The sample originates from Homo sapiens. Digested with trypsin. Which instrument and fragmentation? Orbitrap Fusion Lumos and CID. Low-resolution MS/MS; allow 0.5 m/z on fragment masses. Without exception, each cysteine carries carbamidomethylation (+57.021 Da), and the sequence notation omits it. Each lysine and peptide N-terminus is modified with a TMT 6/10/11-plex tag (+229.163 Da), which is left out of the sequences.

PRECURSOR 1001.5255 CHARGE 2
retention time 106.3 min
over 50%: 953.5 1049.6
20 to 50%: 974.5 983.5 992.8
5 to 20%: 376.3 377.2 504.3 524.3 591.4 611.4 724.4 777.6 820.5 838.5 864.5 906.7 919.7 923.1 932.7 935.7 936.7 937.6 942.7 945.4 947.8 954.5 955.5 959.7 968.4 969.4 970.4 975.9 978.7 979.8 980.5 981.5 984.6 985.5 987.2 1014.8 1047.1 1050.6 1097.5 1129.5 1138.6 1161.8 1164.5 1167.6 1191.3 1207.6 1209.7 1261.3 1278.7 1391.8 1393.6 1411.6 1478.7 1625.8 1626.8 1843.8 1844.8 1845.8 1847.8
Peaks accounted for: 376.3 [y1]; 377.2 [b1]; 504.3 [y2]; 524.3 [b2]; 591.4 [y3]; 611.4 [b3]; 724.4 [b4]; 777.6 [y4]; 820.5 [b5-H2O]; 838.5 [b5]; 864.5 [y5]; 953.5 [b6]; 954.5 [b6 iso1]; 974.5 [y6-H2O]; 992.8 [parent-H2O^2+]; 1049.6 [y7]; 1050.6 [y7 iso1]; 1138.6 [b8]; 1164.5 [y8]; 1207.6 [b9-H2O]; 1278.7 [y9]; 1391.8 [y10]; 1393.6 [b10-H2O]; 1411.6 [b10]; 1478.7 [y11]; 1625.8 [y12]; 1626.8 [b12]
Leading candidate: FFSLNDGQSWSQK
Confidence: 0.99
Modified residues: only the fixed ones; Bond coverage: 11 of 12; Protein's organism: Homo sapiens; Stretches of unproven order: G7-Q8